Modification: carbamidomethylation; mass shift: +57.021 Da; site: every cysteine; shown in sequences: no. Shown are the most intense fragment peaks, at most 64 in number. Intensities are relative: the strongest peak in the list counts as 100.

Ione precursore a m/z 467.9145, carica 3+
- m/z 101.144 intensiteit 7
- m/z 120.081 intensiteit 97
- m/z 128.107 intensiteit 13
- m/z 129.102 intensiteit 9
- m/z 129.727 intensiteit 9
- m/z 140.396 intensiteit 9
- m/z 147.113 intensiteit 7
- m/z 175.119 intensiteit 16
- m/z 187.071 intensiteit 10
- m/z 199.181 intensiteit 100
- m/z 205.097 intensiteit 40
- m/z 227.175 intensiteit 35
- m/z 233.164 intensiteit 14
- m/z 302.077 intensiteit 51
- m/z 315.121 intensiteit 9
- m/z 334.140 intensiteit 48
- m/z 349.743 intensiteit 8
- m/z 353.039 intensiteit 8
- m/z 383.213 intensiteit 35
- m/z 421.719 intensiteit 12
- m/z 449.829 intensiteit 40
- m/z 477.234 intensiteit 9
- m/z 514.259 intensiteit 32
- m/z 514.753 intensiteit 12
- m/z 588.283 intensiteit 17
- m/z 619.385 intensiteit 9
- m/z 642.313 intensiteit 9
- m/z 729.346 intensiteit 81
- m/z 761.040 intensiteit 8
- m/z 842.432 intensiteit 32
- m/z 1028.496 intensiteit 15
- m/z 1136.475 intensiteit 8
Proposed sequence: LLFGELSQMHAR
Confidence in the match: secure, 99%
Modifications: none
Share of listed intensity explained: 74%
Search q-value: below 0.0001
Protein match: Farnesyl pyrophosphate synthetase (BSQ49_11255, A0A3Q8CTL9)
Organism: Liquorilactobacillus hordei
Annotated peaks:
- m/z 101.144 intensiteit 7 ?
- m/z 120.081 intensiteit 97 imm(F)
- m/z 128.107 intensiteit 13 ?
- m/z 129.102 intensiteit 9 ?
- m/z 129.727 intensiteit 9 ?
- m/z 140.396 intensiteit 9 ?
- m/z 147.113 intensiteit 7 ?
- m/z 175.119 intensiteit 16 y1
- m/z 187.071 intensiteit 10 int. GE
- m/z 199.181 intensiteit 100 a2
- m/z 205.097 intensiteit 40 int. FG
- m/z 227.175 intensiteit 35 b2
- m/z 233.164 intensiteit 14 ?
- m/z 302.077 intensiteit 51 ?
- m/z 315.121 intensiteit 9 ?
- m/z 334.140 intensiteit 48 int. FGE
- m/z 349.743 intensiteit 8 ?
- m/z 353.039 intensiteit 8 ?
- m/z 383.213 intensiteit 35 y3
- m/z 421.719 intensiteit 12 y7^2
- m/z 449.829 intensiteit 40 ?
- m/z 477.234 intensiteit 9 y8-H2O^2
- m/z 514.259 intensiteit 32 y4
- m/z 514.753 intensiteit 12 y9^2
- m/z 588.283 intensiteit 17 y10^2
- m/z 619.385 intensiteit 9 ?
- m/z 642.313 intensiteit 9 y5
- m/z 729.346 intensiteit 81 y6
- m/z 761.040 intensiteit 8 ?
- m/z 842.432 intensiteit 32 y7
- m/z 1028.496 intensiteit 15 y9
- m/z 1136.475 intensiteit 8 ?

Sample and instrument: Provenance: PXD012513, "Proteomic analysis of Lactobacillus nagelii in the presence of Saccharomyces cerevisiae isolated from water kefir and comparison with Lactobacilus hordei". Experimental condition: organism: Liquorilactobacillus hordei; strain: TMW 1.1822; material: whole culture cells; treatment: none (single culture); time: 10 hour; medium: water kefir medium. The digestion used trypsin. Spectra were acquired by HCD fragmentation; the instrument was Q Exactive HF.